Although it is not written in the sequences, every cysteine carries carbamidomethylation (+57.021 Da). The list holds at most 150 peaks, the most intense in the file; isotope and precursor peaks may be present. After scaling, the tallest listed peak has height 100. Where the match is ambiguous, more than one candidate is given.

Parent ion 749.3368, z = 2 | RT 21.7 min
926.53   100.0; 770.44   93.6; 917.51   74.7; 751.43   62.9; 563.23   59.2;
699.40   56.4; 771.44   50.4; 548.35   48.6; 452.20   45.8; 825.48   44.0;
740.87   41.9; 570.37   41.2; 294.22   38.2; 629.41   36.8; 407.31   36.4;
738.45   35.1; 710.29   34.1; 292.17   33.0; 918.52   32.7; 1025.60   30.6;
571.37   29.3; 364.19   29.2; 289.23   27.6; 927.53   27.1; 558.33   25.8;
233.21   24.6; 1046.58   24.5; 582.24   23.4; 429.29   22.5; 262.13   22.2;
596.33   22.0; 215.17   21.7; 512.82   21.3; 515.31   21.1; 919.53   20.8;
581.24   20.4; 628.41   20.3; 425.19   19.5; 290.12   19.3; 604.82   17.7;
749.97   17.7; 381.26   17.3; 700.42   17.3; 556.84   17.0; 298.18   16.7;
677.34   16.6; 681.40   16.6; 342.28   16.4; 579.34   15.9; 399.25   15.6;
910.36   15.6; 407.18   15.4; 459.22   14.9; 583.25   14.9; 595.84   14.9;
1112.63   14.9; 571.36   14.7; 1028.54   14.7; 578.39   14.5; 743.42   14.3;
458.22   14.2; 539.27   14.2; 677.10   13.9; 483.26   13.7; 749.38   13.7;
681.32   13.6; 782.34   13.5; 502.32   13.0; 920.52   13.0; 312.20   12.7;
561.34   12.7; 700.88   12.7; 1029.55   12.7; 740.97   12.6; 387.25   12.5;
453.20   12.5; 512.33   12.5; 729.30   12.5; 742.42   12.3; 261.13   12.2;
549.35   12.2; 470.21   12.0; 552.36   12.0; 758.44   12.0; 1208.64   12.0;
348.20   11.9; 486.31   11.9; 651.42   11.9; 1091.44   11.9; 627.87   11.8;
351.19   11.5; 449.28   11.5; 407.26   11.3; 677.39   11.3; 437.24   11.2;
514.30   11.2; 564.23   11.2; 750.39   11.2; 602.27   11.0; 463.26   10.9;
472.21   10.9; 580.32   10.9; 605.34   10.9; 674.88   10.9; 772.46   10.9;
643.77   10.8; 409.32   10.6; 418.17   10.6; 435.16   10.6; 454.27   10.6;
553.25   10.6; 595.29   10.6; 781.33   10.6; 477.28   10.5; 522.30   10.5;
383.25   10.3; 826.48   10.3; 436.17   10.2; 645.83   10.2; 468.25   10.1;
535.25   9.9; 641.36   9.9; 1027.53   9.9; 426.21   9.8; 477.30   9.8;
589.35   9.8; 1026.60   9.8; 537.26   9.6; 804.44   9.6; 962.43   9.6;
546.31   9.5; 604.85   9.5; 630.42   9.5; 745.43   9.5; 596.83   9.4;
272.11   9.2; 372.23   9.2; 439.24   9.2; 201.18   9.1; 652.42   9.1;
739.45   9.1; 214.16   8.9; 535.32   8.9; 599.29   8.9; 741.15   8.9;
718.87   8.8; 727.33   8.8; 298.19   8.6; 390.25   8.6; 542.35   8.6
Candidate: ECYQFAEYLFK
Conf.: confident
Monoisotopic mass: 1496.6646 Da | Backbone bonds with an ion: 8 of 10 | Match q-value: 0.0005 | Protein match: Actin-related protein 7 (ARP7, Q12406) | Position in protein: 305-315 | Protein's organism: Saccharomyces cerevisiae
Fragment ions:
y2	294.22
y3	407.31
y4	570.37
y5	699.40
y6	770.44
y7	917.51
y9	1208.64
b2	290.12
b3	453.20
b4	581.24
b8	1091.44
y3-17	390.25
y4-18	552.36
b2-18	272.11
b3-18	435.16
b4-18	563.23
b5-18	710.29
b6-18	781.33
b6-17	782.34
b7-18	910.36
a2	262.13
a3	425.19
y4+i	571.36
y5+i	700.42
y6+i	771.44
y7+i	918.52

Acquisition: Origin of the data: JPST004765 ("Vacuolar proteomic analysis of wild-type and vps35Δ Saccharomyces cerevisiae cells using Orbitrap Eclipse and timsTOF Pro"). Sample organism: Saccharomyces cerevisiae. Enzyme: trypsin. MS2 resolution: low (0.5 m/z tolerance).